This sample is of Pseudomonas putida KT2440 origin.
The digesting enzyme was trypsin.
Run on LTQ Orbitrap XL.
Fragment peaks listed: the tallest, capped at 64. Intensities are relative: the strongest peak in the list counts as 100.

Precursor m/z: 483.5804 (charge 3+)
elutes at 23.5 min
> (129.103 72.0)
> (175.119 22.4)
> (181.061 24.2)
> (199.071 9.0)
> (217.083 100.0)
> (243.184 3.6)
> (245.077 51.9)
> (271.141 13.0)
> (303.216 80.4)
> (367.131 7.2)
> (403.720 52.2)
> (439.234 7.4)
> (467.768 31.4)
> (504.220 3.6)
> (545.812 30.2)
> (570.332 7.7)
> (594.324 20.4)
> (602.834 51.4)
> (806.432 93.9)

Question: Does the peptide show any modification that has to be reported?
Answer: None to report.

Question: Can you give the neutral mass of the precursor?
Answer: 1447.719 Da, where the mass equals 3 times (m/z − 1.00728).

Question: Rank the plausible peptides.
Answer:
  DENGVKPGPHDKR, 99%

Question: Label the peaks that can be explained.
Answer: 175.119: y1; 217.083: a2; 245.077: b2; 271.141: NGV internal; 303.216: y2; 403.720: y7^2+; 467.768: y8^2+; 504.220: PGPHD internal; 545.812: y10^2+; 594.324: y11-NH3^2+; 602.834: y11^2+; 806.432: y7

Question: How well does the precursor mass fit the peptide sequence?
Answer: Using the theoretical m/z of 483.5795, one obtains an error of +1.8 ppm.

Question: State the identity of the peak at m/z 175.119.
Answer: The peak at m/z 175.119 is y1: the last residue (R), charge 1+.

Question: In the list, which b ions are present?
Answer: b2.

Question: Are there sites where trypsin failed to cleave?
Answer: Missed cleavages: 1; C-terminal to K12.